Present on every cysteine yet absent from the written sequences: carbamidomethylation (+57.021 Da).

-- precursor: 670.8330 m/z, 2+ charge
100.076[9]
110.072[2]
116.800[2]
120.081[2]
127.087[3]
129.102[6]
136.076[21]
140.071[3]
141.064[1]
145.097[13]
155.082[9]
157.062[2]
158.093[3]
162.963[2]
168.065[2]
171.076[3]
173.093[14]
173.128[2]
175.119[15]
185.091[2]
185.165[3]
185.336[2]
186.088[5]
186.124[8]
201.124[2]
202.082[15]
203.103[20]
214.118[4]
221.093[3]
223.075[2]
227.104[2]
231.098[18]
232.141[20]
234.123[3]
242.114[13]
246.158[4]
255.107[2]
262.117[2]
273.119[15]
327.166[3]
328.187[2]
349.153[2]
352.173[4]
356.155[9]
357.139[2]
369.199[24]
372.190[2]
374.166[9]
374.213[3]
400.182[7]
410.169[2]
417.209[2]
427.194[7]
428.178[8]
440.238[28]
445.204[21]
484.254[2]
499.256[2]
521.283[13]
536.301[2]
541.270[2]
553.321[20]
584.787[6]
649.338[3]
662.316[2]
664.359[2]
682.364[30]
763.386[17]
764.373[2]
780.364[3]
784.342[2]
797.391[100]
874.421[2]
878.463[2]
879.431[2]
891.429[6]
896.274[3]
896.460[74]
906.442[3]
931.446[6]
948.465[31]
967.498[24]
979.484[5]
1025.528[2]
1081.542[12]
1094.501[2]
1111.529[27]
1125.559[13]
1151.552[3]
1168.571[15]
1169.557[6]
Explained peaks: 175.119 = y1; 232.141 = y2; 369.199 = y3; 440.238 = y4; 553.321 = y5; 682.364 = y6; 797.391 = y7; 896.460 = y8; 967.498 = y9; 484.254 = y9^2; 1081.542 = y10; 541.270 = y10^2; 1168.571 = y11; 584.787 = y11^2; 173.093 = b2; 374.166 = b4; 445.204 = b5; 158.093 = y1-NH3; 352.173 = y3-NH3; 664.359 = y6-H2O; 780.364 = y7-NH3; 879.431 = y8-NH3; 1151.552 = y11-NH3; 155.082 = b2-H2O; 242.114 = b3-H2O; 356.155 = b4-H2O; 357.139 = b4-NH3; 427.194 = b5-H2O; 428.178 = b5-NH3; 145.097 = a2; 417.209 = a5; 662.316 = precursor-NH3^2; 186.088 = int(NA); 202.082 = int(SN); 255.107 = int(SNA-H2O); 273.119 = int(SNA); 372.190 = int(SNAV); 400.182 = int(NAVD); 110.072 = immonium H
Best match: ATSNAVDELAHGR
Confidence: 99%
Elemental formula: C54H89N19O21
Monoisotopic mass: 1339.6480 Da
Mass error: +2.5 ppm
Precursor neutral mass: 1339.651 Da
Stretches of unproven order: A1-T2

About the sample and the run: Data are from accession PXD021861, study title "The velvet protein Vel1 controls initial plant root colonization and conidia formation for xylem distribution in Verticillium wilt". Sample from Verticillium dahliae JR2. Sample conditions: strain: JR2; material: mycelium; medium: potato dextrose medium; time: 72 h growth; extract: GFP-Trap affinity pull-down. The proteins underwent trypsin digestion. MS instrument: Q Exactive HF. Multiply charged fragments may be listed at their singly charged m/z, since the data were charge-deconvoluted.